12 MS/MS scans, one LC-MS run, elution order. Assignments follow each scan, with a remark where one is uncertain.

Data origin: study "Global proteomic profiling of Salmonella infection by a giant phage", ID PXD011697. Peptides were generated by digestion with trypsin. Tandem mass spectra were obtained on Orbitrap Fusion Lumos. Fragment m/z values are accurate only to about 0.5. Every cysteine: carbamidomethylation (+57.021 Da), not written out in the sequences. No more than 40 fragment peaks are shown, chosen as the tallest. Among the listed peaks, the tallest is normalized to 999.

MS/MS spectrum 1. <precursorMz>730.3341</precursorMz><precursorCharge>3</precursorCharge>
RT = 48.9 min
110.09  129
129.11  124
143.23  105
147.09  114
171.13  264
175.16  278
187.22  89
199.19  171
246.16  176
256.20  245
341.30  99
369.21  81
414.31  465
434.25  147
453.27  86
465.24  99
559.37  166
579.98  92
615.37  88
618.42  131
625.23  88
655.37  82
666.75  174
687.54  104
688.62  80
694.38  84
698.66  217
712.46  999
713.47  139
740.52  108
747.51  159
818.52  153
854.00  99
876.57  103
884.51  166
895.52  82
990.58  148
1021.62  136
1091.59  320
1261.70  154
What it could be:
#1 STM[Oxidation]M[Oxidation]AGVSYAHHTQYGFLR (99%)
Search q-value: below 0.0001; Residues whose order the peaks leave open: S1-M4, G6-V7, S8-Y9, T13-Q14, Y15-L18
Explained peaks:
110.09,imm. H
171.13,b2-H2O
175.16,y1
465.24,b4-H2O or y11³⁺
579.98,y9²⁺
615.37,y10²⁺
655.37,y5
740.52,y12²⁺
818.52,y14²⁺
854.00,y15²⁺
884.51,y7
1021.62,y8

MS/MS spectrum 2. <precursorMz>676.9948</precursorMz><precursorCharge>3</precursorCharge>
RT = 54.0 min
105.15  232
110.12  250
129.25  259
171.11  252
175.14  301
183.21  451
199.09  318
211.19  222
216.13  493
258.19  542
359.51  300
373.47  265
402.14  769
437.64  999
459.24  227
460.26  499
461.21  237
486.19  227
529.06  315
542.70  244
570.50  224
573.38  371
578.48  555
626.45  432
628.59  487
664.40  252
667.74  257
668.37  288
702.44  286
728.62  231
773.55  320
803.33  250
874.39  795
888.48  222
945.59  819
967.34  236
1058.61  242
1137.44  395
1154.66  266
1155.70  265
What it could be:
#1 [Gln->pyro-Glu]-QGTHDSHGAPLGDAEIALTR (99%)
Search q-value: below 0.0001; Residues whose order the peaks leave open: Q1-G8, A17-T19
Explained peaks:
110.12,imm. H
175.14,y1
258.19,y2-H2O
402.14,b8²⁺
437.64,b9²⁺
460.26,y4
486.19,b10²⁺
542.70,b11²⁺
573.38,y5
578.48,y11²⁺
628.59,b13²⁺
664.40,b14²⁺
702.44,y6
728.62,b15²⁺
773.55,y7
803.33,b8
874.39,b9
888.48,y8
945.59,y9
1058.61,y10

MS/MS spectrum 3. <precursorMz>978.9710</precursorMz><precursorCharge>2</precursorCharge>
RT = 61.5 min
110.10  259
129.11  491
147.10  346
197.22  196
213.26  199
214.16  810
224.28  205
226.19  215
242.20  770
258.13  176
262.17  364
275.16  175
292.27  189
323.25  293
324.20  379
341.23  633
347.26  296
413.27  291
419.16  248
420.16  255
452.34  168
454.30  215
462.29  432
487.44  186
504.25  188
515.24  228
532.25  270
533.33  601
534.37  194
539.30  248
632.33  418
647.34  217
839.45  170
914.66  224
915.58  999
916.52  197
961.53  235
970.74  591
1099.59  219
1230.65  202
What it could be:
#1 CGSNIDLVSHQEELLDK (90%)
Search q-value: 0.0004; Residues whose order the peaks leave open: C1-N4, L7-L15
Explained peaks:
110.10,imm. H
129.11,y1-H2O
147.10,y1
262.17,y2
419.16,b4
504.25,a5
515.24,b5-NH3
532.25,b5
647.34,b6

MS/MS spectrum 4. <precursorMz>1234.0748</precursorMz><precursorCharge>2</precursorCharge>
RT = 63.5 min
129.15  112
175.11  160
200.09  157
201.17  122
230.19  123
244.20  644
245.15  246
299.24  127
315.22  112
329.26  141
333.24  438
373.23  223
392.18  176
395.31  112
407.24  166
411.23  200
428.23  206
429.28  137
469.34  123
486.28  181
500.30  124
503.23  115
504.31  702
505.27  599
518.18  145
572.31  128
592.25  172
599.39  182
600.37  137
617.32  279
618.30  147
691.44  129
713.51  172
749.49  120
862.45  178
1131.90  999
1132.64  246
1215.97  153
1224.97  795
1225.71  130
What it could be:
#1 QVAEYADGIGPDYHM[Oxidation]LVAEGSTK (60%)
Explained peaks:
129.15,y1-H2O
200.09,a2
230.19,y2-H2O
299.24,b3
392.18,y4
411.23,b4-NH3
428.23,b4
503.23,y5-H2O
592.25,y6
691.44,y7
1224.97,prec-H2O²⁺

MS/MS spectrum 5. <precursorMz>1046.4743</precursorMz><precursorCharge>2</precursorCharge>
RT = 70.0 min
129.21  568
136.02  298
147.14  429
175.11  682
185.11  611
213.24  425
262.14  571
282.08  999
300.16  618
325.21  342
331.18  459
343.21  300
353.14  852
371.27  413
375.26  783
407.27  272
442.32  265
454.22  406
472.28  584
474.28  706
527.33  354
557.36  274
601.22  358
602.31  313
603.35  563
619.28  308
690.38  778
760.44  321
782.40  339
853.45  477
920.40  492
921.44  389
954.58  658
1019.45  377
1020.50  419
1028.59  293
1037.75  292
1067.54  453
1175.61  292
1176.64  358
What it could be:
#1 DPSATM[Oxidation]YDQLTYSEVLDK (99%)
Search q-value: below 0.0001; Residues whose order the peaks leave open: D1-P2, D8-Q9
Explained peaks:
129.21,y1-H2O
136.02,imm. Y
147.14,y1
185.11,a2
213.24,b2
262.14,y2
282.08,b3-H2O
300.16,b3
343.21,a4
353.14,b4-H2O
371.27,b4
375.26,y3
454.22,b5-H2O
472.28,b5
474.28,y4
601.22,b6-H2O
603.35,y5
619.28,b6
690.38,y6
782.40,b7
853.45,y7
954.58,y8
1037.75,prec-H2O²⁺
1067.54,y9

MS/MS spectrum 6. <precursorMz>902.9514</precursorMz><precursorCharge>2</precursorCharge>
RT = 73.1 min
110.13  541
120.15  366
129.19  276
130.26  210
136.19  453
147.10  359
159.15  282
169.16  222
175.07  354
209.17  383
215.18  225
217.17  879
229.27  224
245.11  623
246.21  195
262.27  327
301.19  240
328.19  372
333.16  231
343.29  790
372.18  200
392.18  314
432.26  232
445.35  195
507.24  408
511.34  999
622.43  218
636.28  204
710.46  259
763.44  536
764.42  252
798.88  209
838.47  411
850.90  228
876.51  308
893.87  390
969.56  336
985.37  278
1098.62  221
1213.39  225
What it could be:
#1 LSPFFDEMQAQPAPVK (99%)
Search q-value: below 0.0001; Residues whose order the peaks leave open: L1-F4, F5-D6, A10-Q11, P12-A13
Explained peaks:
120.15,imm. F
129.19,y1-H2O
147.10,y1
229.27,y2-NH3
246.21,y2
343.29,y3
445.35,b4
511.34,y5
622.43,y6-NH3
710.46,y7
838.47,y8
893.87,prec-H2O²⁺
969.56,y9
1098.62,y10

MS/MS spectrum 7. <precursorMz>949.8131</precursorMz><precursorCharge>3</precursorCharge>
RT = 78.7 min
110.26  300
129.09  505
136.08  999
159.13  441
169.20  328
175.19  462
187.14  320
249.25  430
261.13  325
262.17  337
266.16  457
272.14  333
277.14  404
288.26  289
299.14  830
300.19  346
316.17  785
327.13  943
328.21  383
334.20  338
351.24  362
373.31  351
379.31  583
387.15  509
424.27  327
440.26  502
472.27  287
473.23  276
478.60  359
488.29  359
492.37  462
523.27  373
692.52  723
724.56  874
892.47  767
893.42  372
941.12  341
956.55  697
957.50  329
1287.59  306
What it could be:
#1 EGM[Oxidation]ALTQGPVTGELPPALLPIEEHGM[Oxidation]K (90%)
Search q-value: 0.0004; Residues whose order the peaks leave open: E1-G2, A4-E13, P15-L19, P20-E23, G25-K27
Explained peaks:
110.26,imm. H
129.09,y1-H2O
159.13,a2
187.14,b2
316.17,b3-H2O
334.20,b3
351.24,y3
488.29,y4
724.56,y13²⁺
956.55,y8
957.50,y8+i
1287.59,b13

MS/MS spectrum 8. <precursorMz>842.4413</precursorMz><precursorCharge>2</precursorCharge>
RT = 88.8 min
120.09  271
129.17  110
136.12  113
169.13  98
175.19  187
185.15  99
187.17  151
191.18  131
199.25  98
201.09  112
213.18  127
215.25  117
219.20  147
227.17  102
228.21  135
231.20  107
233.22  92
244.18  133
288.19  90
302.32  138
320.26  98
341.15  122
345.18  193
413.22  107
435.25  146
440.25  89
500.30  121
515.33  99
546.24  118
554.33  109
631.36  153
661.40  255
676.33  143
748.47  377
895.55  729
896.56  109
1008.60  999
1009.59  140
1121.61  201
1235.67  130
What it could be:
#1 FATENIIFSPEFLR (99%)
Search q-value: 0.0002; Residues whose order the peaks leave open: F1-A2, P10-E11
Explained peaks:
175.19,y1
191.18,a2
201.09,b2-H2O
219.20,b2
288.19,y2
302.32,b3-H2O
320.26,b3
435.25,y3
546.24,b5-NH3
661.40,y5
676.33,b6
748.47,y6
895.55,y7
896.56,y7+i
1008.60,y8
1009.59,y8+i
1121.61,y9
1235.67,y10

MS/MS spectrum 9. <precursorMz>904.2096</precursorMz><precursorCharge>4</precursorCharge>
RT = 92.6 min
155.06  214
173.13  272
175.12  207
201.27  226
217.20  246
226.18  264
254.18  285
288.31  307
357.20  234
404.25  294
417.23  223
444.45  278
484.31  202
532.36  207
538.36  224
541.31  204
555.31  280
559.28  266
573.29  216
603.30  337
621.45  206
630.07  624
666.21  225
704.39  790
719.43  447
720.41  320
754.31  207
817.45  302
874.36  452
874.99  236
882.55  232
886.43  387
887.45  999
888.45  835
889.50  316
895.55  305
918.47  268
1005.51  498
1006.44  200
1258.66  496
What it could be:
#1 TDSAALTNEDTIVVTAAQQNLQAPGVSTITADEIR (90%)
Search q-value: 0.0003; Residues whose order the peaks leave open: T1-D2, S3-L6, T7-A23, P24-V26
Explained peaks:
175.12,y1
217.20,b2
288.31,y2
357.20,b4-H2O
417.23,y3
532.36,y4
541.31,b6-H2O
559.28,b6
603.30,y5
630.07,y12²⁺
704.39,y6
817.45,y7
886.43,b9-NH3
918.47,y8
1005.51,y9
1258.66,y12

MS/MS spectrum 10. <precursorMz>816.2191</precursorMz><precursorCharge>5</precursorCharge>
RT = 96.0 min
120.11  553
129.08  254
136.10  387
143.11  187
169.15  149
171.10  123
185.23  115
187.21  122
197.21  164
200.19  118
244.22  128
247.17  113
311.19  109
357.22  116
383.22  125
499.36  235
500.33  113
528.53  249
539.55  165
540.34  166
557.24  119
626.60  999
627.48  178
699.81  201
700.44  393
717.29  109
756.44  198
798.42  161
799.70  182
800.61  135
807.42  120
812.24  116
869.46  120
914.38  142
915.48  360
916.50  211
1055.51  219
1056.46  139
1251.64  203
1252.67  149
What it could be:
#1 GLDGNKDQSYFLYTLGHEQIAQSLFPVGELEKPQVR (90%)
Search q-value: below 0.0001; Residues whose order the peaks leave open: G1-L2, D3-D7, Q8-S9, Y10-F25, P26-V27, G28-E29, E31-K32, P33-R36
Explained peaks:
120.11,imm. F
136.10,imm. Y
143.11,a2
171.10,b2
499.36,y4
528.53,y9²⁺
626.60,y11²⁺
700.44,b7
756.44,y6
869.46,y7
915.48,b9
916.50,b9+i
1055.51,y9
1056.46,y9+i
1251.64,y11
1252.67,y11+i

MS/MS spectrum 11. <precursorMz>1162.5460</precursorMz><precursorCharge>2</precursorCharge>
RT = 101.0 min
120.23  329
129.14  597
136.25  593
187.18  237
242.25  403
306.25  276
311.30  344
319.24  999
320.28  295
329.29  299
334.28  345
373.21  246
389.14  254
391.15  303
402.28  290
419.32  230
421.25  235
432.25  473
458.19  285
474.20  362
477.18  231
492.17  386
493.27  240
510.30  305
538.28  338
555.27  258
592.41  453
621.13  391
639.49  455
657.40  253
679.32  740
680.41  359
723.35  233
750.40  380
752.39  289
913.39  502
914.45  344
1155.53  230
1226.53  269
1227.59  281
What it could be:
#1 TSYSAFLSQLANQYASCLKGD (99%)
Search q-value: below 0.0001; Residues whose order the peaks leave open: T1-A5, L7-L10, N12-Q13, K19-D21
Explained peaks:
120.23,imm. F
136.25,imm. Y
319.24,y3
334.28,b3-H2O
421.25,b4-H2O
432.25,y4
492.17,b5-H2O
510.30,b5
592.41,y5
657.40,b6
679.32,y6
680.41,y6+i
750.40,y7
752.39,b7-H2O
913.39,y8
914.45,y8+i
1155.53,y10
1226.53,y11

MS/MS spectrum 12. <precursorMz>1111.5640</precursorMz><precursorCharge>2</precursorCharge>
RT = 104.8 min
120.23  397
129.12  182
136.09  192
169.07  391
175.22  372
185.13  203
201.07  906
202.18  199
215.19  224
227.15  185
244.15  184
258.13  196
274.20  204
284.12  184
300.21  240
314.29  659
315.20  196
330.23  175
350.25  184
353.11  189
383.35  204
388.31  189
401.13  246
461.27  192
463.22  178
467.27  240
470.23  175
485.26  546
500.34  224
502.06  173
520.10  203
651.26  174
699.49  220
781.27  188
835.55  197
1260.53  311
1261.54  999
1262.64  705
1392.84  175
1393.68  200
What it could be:
#1 AEIFSDPAMPQAEALSYLLR (90%)
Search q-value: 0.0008; Residues whose order the peaks leave open: A1-E2, S5-M9, P10-E13, A14-L15, S16-Y17
Explained peaks:
120.23,imm. F
136.09,imm. Y
175.22,y1
201.07,b2
314.29,b3
383.35,y3-H2O
401.13,y3
461.27,b4
651.26,y5
835.55,y7
1260.53,y11